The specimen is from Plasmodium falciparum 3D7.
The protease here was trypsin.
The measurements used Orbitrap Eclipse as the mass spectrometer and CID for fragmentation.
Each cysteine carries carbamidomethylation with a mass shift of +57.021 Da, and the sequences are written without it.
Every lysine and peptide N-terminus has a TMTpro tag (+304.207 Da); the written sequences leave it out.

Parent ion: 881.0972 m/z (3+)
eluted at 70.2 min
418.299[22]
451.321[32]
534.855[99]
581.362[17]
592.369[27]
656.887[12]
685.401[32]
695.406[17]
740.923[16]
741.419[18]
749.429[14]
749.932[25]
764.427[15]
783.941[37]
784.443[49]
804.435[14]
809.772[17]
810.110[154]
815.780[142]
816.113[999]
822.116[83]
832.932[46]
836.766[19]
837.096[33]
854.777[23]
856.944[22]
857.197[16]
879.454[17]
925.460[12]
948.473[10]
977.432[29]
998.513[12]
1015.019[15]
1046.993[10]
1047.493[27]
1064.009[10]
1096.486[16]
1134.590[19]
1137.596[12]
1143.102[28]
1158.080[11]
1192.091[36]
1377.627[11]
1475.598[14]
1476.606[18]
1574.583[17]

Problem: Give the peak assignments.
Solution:
ion	m/z
y1 +K	451.32
y4++ +ANK	534.86
y5++ +D	592.37
y6++ +E	656.89
y7++ +G	685.40
y8++ +Q	749.43
y9++ +S(+79.97)	832.93
b1 +L	418.30
b2 +Y	581.36
b3 +N	695.41
b5 +S(+79.97)D	977.43
y8-NH3++	740.92
y9-H3PO4++	783.94
b4-H3PO4	764.43
b5-H3PO4	879.45
b10-H3PO4	1475.60
b13-H3PO4++	1046.99
y8-NH3++ M+1	741.42
y8++ M+1	749.93
y9-H3PO4++ M+1	784.44
b10-H3PO4 M+1	1476.61

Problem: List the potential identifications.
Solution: LYNS(+79.97)DS(+79.97)QGEDANKK - confident

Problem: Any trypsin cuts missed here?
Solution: Yes; the enzyme missed 1, after K13.

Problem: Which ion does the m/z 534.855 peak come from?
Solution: Peak m/z 534.855 -> y4++: the last 4 residues (ANKK), charge 2+.

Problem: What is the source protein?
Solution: Pre-mRNA-splicing helicase BRR2, putative (PF3D7_0422500, Q8IFP1), residues 567 to 580.